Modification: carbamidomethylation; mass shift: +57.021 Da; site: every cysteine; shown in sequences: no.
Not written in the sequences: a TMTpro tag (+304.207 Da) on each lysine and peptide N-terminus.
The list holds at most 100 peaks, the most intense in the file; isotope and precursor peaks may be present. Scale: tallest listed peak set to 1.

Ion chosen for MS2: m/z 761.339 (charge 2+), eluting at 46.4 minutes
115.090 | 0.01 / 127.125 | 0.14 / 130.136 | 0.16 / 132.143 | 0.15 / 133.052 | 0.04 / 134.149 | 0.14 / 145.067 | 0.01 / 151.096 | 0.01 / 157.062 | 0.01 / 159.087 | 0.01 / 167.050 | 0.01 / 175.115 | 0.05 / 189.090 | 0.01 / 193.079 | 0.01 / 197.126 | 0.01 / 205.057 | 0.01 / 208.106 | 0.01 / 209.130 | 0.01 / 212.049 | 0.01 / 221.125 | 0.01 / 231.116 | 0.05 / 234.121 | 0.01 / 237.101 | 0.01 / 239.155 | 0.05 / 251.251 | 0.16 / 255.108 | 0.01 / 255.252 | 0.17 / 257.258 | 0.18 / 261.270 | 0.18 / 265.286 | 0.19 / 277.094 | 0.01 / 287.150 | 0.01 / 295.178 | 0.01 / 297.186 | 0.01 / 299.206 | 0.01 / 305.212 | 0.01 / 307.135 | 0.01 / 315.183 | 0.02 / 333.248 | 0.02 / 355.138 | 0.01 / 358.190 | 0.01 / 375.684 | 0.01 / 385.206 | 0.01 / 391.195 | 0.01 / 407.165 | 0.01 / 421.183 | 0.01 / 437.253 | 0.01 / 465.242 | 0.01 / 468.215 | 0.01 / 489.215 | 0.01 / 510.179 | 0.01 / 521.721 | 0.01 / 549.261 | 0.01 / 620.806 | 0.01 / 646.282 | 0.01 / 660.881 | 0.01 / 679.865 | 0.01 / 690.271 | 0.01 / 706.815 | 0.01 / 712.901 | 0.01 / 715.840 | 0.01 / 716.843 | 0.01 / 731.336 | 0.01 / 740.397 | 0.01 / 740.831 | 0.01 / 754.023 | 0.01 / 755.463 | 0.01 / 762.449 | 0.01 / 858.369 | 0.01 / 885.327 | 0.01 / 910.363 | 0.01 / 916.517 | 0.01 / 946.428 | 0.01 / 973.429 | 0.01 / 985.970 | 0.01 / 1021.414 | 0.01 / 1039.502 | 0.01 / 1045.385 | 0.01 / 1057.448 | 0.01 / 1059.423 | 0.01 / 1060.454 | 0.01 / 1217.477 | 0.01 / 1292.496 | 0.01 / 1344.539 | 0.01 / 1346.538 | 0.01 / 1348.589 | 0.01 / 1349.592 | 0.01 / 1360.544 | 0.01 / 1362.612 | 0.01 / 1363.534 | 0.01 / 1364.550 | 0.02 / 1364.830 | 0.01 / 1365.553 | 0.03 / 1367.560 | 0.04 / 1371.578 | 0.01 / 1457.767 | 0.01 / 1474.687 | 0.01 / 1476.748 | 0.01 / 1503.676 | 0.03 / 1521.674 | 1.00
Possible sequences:
  CFSCNSASER, probability 60%
Neutral mass: 1520.663 Da
Fragment annotation: 391.195 [y3], 549.261 [y5], 910.363 [y8], 1057.448 [y9], 465.242 [b1], 973.429 [b5], 1060.454 [b6], 646.282 [y6-NH3], 437.253 [a1], 1521.674 [parent], 305.212 [tag ion], 127.125 [reporter], 130.136 [reporter], 132.143 [reporter], 134.149 [reporter]

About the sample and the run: organism=Cricetulus griseus. Sample details: run type: fraction series; strain: CHO-K1 GS; material: cells; extract: tryptic peptides, high pH reversed-phase fraction; fraction: fraction 2. Proteins were cut into peptides with trypsin. Which instrument? timsTOF Pro.